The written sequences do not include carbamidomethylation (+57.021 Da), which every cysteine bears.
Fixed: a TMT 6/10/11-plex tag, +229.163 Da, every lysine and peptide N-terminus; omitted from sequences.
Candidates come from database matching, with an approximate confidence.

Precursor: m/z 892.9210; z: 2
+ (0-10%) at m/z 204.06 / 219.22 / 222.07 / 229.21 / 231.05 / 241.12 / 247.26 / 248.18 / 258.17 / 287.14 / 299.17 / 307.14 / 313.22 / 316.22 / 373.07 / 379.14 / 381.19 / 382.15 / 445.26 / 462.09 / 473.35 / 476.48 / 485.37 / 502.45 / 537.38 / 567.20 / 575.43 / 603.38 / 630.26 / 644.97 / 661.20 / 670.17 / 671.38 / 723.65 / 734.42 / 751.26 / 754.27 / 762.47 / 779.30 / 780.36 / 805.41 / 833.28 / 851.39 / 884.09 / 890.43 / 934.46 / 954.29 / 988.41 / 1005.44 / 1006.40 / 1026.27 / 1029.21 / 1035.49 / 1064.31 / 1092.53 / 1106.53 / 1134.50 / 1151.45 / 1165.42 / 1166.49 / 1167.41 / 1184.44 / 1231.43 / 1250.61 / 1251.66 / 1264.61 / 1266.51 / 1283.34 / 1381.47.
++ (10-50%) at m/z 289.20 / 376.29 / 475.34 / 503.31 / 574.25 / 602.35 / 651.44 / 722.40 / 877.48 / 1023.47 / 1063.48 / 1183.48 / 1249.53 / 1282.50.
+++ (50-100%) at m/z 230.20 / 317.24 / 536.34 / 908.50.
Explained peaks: 289.20: a1+, 317.24: b1+, 376.29: y1+, 475.34: a2+, 485.37: b2-H2O+, 503.31: b2+, 536.34: y2+, 537.38: y2+ 13C, 574.25: a3+, 602.35: b3+, 603.38: b3+ 13C, 651.44: y3+, 722.40: y4+, 734.42: a4+, 762.47: b4+, 851.39: y5+, 877.48: b5+, 884.09: p-H2O++, 890.43: y6-H2O+, 908.50: y6+, 934.46: b6+, 1006.40: y7-NH3+, 1023.47: y7+, 1035.49: a7+, 1063.48: b7+, 1064.31: b7+ 13C, 1134.50: b8+, 1166.49: y8-NH3+, 1167.41: y8-NH3+ 13C, 1183.48: y8+, 1184.44: y8+ 13C, 1249.53: b9+, 1250.61: b9+ 13C, 1264.61: y9-H2O+, 1282.50: y9+, 1283.34: y9+ 13C
Plausible peptides:
1. SWVCDGEADCK | 0.99
Mass error: -0.0 ppm; Matched intensity: 72%; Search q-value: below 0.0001; Organism: Mus musculus; Observed mass: 1783.827 Da; Order not shown by the fragments: none

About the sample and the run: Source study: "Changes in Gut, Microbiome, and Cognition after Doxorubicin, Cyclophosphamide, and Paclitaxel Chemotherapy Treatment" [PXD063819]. The material is from Mus musculus. Peptides were generated by digestion with trypsin. Acquisition was done on Orbitrap Eclipse. Fragment tolerance: 0.5 m/z.